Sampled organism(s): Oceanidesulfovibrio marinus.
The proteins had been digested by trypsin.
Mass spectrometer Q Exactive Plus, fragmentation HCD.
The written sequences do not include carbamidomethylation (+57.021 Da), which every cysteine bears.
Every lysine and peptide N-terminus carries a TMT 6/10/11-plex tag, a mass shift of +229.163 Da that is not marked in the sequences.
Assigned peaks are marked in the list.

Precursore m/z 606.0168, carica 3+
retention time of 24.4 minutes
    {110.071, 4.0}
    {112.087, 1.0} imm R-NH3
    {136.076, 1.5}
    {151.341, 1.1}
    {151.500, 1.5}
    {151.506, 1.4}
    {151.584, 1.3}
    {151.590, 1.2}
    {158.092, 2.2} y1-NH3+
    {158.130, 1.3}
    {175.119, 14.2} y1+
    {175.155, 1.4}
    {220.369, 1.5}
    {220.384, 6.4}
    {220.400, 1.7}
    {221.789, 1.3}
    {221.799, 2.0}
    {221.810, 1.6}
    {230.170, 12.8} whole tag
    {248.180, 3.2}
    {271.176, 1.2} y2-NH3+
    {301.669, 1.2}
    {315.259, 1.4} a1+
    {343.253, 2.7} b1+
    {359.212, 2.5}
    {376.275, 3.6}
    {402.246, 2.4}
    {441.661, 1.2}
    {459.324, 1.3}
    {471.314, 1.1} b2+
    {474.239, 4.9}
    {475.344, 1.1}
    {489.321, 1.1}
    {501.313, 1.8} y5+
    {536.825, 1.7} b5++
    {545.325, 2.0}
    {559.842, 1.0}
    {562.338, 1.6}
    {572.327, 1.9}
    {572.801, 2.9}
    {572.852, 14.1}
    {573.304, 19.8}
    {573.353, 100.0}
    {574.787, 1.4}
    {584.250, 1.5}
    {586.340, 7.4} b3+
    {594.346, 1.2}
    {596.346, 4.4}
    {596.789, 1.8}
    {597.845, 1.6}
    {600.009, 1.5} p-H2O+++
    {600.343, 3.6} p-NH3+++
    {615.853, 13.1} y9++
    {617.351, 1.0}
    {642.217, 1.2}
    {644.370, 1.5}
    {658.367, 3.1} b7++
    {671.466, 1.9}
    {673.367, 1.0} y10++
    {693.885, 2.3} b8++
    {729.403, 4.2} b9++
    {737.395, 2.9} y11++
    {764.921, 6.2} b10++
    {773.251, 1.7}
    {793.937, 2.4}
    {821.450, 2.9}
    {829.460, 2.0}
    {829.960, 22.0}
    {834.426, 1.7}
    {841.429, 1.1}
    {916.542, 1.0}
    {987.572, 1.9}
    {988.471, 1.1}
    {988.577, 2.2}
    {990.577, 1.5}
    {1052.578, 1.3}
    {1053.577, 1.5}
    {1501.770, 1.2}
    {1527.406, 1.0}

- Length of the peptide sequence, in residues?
  12 residues.

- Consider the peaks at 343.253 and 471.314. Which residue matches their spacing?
  Delta = 128.061; match: glutamine (Q) (residue mass 128.059).

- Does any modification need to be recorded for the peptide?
  No, none to report.

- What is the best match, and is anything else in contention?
  LQDKENEAAALR 99%

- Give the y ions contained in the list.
  y1, y5, y9, y10 and y11.

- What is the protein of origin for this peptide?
  DUF6651 domain-containing protein (E8L03_00410, A0ABX6NA59), residues 34 to 45; number of other genes with the same peptide: 1.